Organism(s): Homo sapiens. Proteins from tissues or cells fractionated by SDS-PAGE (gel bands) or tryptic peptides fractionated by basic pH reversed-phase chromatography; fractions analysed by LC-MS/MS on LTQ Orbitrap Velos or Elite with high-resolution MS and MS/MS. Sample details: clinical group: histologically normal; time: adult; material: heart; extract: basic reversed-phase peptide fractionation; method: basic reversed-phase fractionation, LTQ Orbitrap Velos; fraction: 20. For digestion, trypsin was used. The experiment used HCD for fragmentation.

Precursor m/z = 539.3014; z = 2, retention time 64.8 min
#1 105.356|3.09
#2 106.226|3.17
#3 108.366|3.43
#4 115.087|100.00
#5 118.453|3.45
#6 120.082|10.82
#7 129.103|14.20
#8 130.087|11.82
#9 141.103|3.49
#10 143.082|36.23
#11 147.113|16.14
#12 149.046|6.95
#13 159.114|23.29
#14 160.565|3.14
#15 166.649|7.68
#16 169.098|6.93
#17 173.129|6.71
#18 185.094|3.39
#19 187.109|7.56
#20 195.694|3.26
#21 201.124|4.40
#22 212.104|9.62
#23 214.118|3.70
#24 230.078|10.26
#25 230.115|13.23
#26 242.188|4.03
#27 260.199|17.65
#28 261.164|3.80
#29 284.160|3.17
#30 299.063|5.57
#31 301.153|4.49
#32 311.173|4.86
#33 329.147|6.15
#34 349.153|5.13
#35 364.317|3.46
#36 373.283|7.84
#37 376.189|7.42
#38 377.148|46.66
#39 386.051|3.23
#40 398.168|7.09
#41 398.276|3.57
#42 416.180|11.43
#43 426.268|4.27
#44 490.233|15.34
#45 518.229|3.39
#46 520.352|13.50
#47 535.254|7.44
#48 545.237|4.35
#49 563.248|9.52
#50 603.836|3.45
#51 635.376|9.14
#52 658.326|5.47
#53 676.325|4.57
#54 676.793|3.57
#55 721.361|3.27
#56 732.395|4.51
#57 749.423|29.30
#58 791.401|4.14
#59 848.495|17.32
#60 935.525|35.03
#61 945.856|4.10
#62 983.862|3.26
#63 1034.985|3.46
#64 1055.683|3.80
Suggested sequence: (carb)-VSVNDFIIK
Match probability: 0.99
Chemical formula: C49H80N12O15; Theoretical neutral mass: 1076.5866 Da; Mass error: +1.5 ppm; Intensity explained: 76%; Protein match: Pyruvate dehydrogenase protein X component, mitochondrial (PDHX, O00330); Order not shown by the fragments: none
Identified fragments:
#1 105.356|3.09 <?>
#2 106.226|3.17 <?>
#3 108.366|3.43 <?>
#4 115.087|100.00 <a1>
#5 118.453|3.45 <?>
#6 120.082|10.82 <immonium F>
#7 129.103|14.20 <y1-H2O>
#8 130.087|11.82 <y1-NH3>
#9 141.103|3.49 <?>
#10 143.082|36.23 <b1>
#11 147.113|16.14 <y1>
#12 149.046|6.95 <?>
#13 159.114|23.29 <int(SV-CO)>
#14 160.565|3.14 <?>
#15 166.649|7.68 <?>
#16 169.098|6.93 <int(SV-H2O)>
#17 173.129|6.71 <?>
#18 185.094|3.39 <?>
#19 187.109|7.56 <int(SV)>
#20 195.694|3.26 <?>
#21 201.124|4.40 <?>
#22 212.104|9.62 <b2-H2O>
#23 214.118|3.70 <int(VN)>
#24 230.078|10.26 <int(ND)>
#25 230.115|13.23 <b2>
#26 242.188|4.03 <y2-H2O>
#27 260.199|17.65 <y2>
#28 261.164|3.80 <?>
#29 284.160|3.17 <?>
#30 299.063|5.57 <?>
#31 301.153|4.49 <int(SVN)>
#32 311.173|4.86 <b3-H2O>
#33 329.147|6.15 <int(VND)>
#34 349.153|5.13 <?>
#35 364.317|3.46 <?>
#36 373.283|7.84 <y3>
#37 376.189|7.42 <int(DFI)>
#38 377.148|46.66 <int(NDF)>
#39 386.051|3.23 <?>
#40 398.168|7.09 <?>
#41 398.276|3.57 <?>
#42 416.180|11.43 <int(SVND)>
#43 426.268|4.27 <?>
#44 490.233|15.34 <int(NDFI)>
#45 518.229|3.39 <?>
#46 520.352|13.50 <y4>
#47 535.254|7.44 <?>
#48 545.237|4.35 <?>
#49 563.248|9.52 <?>
#50 603.836|3.45 <?>
#51 635.376|9.14 <y5>
#52 658.326|5.47 <?>
#53 676.325|4.57 <?>
#54 676.793|3.57 <?>
#55 721.361|3.27 <?>
#56 732.395|4.51 <y6-NH3>
#57 749.423|29.30 <y6>
#58 791.401|4.14 <?>
#59 848.495|17.32 <y7>
#60 935.525|35.03 <y8>
#61 945.856|4.10 <?>
#62 983.862|3.26 <?>
#63 1034.985|3.46 <?>
#64 1055.683|3.80 <?>